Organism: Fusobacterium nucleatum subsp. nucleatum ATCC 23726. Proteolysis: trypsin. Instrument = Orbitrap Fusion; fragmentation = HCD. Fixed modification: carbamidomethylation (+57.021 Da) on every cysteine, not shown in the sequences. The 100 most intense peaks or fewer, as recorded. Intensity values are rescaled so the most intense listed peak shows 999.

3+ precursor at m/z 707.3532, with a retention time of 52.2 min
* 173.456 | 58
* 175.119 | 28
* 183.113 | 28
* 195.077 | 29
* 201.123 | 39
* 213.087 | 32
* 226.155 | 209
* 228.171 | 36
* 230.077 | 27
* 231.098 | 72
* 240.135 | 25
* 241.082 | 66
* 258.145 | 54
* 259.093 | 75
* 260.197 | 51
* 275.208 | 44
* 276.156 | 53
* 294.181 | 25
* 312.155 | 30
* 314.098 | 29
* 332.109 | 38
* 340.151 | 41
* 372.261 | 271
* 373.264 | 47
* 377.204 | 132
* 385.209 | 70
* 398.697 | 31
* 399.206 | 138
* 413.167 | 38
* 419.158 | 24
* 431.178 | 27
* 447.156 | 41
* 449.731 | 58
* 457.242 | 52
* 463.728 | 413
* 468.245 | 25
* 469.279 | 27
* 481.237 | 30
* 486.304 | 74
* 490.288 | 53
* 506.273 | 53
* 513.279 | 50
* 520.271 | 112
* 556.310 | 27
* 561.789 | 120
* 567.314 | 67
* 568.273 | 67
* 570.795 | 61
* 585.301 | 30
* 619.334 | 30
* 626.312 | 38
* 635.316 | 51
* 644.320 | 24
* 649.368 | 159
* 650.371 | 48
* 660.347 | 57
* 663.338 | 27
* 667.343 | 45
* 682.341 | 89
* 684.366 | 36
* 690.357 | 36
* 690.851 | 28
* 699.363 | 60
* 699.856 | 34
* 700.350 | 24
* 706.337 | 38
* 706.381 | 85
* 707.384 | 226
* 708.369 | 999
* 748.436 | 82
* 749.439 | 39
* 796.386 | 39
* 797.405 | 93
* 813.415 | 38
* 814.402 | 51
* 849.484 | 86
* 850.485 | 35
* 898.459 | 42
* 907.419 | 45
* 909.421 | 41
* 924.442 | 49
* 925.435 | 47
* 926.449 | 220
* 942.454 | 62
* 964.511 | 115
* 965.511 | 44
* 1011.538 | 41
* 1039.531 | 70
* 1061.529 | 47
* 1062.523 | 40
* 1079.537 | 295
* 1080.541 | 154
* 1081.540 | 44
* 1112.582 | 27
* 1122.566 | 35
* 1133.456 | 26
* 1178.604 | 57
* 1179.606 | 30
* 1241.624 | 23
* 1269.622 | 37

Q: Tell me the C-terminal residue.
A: K, that is, lysine.

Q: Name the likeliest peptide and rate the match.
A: EEVKVDNQVDDTVYNPKK
Certainty: 0.99
Other contenders: none

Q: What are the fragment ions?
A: 231.098 is a2 | 241.082 is b2-H2O | 259.093 is b2 | 275.208 is y2 | 314.098 is internal-DDT-H2O | 332.109 is internal-DDT | 340.151 is b3-H2O | 372.261 is y3 | 373.264 is y3 iso1 | 398.697 is b7-H2O++ | 431.178 is internal-VDDT | 457.242 is internal-KVDN | 468.245 is b4-H2O | 469.279 is y4-NH3 | 486.304 is y4 | 567.314 is b5-H2O | 649.368 is y5 | 650.371 is y5 iso1 | 682.341 is b6-H2O | 748.436 is y6 | 749.439 is y6 iso1 | 796.386 is b7-H2O | 814.402 is b7 | 849.484 is y7 | 850.485 is y7 iso1 | 924.442 is b8-H2O | 942.454 is b8 | 964.511 is y8 | 965.511 is y8 iso1 | 1061.529 is y9-H2O | 1062.523 is y9-H2O iso1 | 1079.537 is y9 | 1080.541 is y9 iso1 | 1081.540 is y9 iso2 | 1178.604 is y10 | 1179.606 is y10 iso1

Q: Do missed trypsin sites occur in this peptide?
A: The sequence shows 2: after K4 and K17.

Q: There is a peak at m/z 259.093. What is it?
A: m/z 259.093 is labelled b2, which refers to the first 2 residues (EE), charge 1+.